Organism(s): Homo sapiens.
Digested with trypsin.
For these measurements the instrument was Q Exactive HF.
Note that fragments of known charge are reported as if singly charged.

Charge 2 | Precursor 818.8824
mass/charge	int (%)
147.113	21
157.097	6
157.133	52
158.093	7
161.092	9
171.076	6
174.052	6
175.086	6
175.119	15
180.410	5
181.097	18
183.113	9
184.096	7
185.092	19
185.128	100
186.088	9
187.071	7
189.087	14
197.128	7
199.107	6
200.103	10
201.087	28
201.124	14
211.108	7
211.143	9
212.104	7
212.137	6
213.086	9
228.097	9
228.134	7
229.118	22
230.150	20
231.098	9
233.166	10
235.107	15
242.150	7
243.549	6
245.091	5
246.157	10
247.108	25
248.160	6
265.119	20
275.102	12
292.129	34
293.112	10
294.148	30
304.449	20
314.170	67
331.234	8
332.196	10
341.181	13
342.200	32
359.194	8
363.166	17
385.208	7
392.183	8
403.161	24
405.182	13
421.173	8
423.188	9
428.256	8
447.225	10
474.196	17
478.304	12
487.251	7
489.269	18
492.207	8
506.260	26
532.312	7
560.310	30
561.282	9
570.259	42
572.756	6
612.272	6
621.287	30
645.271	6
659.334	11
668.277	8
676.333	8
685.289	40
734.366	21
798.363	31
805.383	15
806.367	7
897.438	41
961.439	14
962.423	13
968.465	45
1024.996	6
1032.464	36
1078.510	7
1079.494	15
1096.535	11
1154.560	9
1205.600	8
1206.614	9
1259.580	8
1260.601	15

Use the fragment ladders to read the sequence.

At charge 2+, a precursor m/z of 818.8824 gives a neutral mass of 1635.750 Da.

y series, reading in from the C-terminus, initial value water plus a proton (19.018):
y1 147.113: +128.095 = K
y2 294.148: +147.035 = M(+15.99)
y3 423.188: +129.040 = E
y4 570.259: +147.071 = F
y5 685.289: +115.030 = D
y6 798.363: +113.074 = L/I
y7 961.439: +163.076 = Y
y8 1032.464: +71.025 = A
Step from the final y ion to the whole peptide (MH+): 604.29 = a gap, left open

b fragments, read from the N-terminus, starting with one proton (1.007):
b2 185.128: +184.121 = a mass that would fit A + L/I
b3 314.170: +129.042 = E
b 676.333: +362.163 = a gap, left open

From b 314.170, y 1032.464 and the neutral mass: 291.13 = a mass that would fit Q + Y

So far the sequence reads [184.121 Da]E[291.13 Da]AYLDFEM(ox)K, with masses in place of the unread parts. Any L could be I.

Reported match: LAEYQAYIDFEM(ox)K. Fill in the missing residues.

184.121 Da is LA, whose residues add up to 184.121.
291.13 Da is YQ, whose residues add up to 291.122.
Whole peptide: calculated 1635.749 Da, measured 1635.750.

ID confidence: 99%
Peak identities: 147.11: y1, 157.13: a2, 185.13: b2, 230.15: y2-64, 294.15: y2, 314.17: b3, 359.19: y3-64, 363.17: internal YQA, 392.18: internal YID, 403.16: internal EYQ-18, 405.18: y3-18, 421.17: internal EYQ, 423.19: y3, 492.21: internal AEYQ, 506.26: y4-64, 570.26: y4, 621.29: y5-64, 676.33: b6, 685.29: y5, 734.37: y6-64, 798.36: y6, 897.44: y7-64, 961.44: y7, 968.47: y8-64, 1032.46: y8, 1096.54: y9-64